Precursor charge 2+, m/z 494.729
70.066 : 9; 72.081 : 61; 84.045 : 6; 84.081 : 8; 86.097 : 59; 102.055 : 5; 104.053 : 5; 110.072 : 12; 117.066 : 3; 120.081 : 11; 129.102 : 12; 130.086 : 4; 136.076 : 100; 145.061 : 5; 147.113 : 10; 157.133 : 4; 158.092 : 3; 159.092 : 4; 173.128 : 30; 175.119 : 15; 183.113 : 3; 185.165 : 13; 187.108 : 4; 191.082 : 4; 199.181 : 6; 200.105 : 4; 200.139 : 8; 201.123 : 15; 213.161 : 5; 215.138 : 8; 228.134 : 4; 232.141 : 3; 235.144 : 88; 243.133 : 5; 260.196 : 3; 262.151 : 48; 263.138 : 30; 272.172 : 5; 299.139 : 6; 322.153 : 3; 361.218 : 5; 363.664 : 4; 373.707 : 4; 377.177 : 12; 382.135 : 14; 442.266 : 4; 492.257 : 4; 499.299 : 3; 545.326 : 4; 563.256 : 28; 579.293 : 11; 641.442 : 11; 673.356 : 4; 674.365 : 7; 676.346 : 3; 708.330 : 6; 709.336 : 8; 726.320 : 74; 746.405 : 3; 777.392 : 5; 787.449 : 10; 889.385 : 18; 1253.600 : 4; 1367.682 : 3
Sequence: VYYWDSR (99%)
Mods: none
Chemical formula: C47H61N11O13
Calculated mass: 987.4450 Da
Intensity explained: 55%
Observed mass: 987.443 Da
Stretches of unproven order: none
Assignments:
72.081	V immonium
136.076	Y immonium
158.092	y(1)-NH3
159.092	W immonium
175.119	y(1)
235.144	a(2)
262.151	y(2)
263.138	b(2)
363.664	y(5)^2
377.177	y(3)
563.256	y(4)
726.320	y(5)
889.385	y(6)

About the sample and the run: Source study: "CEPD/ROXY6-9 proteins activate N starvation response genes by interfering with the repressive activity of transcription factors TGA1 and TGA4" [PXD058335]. The sample derives from Arabidopsis thaliana. The sample: strain: Col-0; material: root; treatment: biotin 150 µM, 1 h; extract: streptavidin pull-down of biotinylated proteins. Digestion of the proteins employed trypsin. Tandem mass spectra were obtained on Q Exactive HF. Fragments with a clear isotope pattern were recalculated as singly charged ions.